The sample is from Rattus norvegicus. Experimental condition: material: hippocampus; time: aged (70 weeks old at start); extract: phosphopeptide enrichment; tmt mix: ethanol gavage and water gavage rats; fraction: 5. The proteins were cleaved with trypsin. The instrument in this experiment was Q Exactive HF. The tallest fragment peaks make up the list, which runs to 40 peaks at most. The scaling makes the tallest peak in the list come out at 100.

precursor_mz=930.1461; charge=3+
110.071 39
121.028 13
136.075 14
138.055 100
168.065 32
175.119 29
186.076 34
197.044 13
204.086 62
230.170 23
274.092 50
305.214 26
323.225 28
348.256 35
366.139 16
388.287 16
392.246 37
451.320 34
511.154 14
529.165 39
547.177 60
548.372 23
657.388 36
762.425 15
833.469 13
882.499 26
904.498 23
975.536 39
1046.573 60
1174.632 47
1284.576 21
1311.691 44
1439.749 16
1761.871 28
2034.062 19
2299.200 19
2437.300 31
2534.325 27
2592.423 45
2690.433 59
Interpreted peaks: 175.119 [y1]; 762.425 [y6]; 833.469 [y7]; 904.498 [y8]; 975.536 [y9]; 1046.573 [y10]; 1174.632 [y11]; 1311.691 [y12]; 1439.749 [y13]; 2034.062 [y18]; 392.246 [b1]; 2299.200 [y21-H3PO4]; 657.388 [b4-H3PO4]; 882.499 [b6-H3PO4]; 110.071 [immonium H]; 305.214 [cleaved tag]
Potential peptides:
#1 [TMTpro]-SPVS[Phospho]PQLQQQHQAAAAAFLQQR [99%]
Modifications: a TMTpro tag on the N-terminus and phosphorylation on S4
Chemical formula: C112[13C]7H192N35[15N]2O38P
Calculated mass: 2787.4142 Da
Precursor error: +0.8 ppm
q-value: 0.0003
Source protein: Cytoplasmic polyadenylation element binding protein 2 (Cpeb2, A0ABK0LST5)
Location: 514-535